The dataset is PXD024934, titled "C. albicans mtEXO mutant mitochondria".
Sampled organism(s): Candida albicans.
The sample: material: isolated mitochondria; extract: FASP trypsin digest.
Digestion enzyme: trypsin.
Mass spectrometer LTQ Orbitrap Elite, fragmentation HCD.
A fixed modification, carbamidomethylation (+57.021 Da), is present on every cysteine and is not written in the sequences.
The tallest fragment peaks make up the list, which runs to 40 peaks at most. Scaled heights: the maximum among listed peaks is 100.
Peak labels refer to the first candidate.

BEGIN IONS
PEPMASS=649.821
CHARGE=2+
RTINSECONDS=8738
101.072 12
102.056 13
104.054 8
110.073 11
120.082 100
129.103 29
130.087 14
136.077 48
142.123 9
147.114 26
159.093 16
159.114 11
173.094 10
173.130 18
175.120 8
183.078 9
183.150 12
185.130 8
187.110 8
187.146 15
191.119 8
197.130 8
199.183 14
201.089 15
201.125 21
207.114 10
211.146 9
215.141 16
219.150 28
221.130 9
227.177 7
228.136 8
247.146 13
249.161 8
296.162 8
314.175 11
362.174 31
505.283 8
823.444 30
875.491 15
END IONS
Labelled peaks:
mz,ion
147.114,y1
505.283,y5
215.141,b2
129.103,y1-H2O
130.087,y1-NH3
197.130,b2-H2O
187.146,a2
228.136,GGL internal
104.054,immonium M
120.082,immonium F
159.093,immonium W
Call: ITFDWMGGLMK
Probability correct: 90%
Modifications: none | Formula: C60H91N13O15S2 | Explained intensity: 38% | Backbone bonds with an ion: 3 of 10 | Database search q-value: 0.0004 | Observed mass: 1297.627 Da | Order not shown by the fragments: I1-T2, F3-M6, G7-M10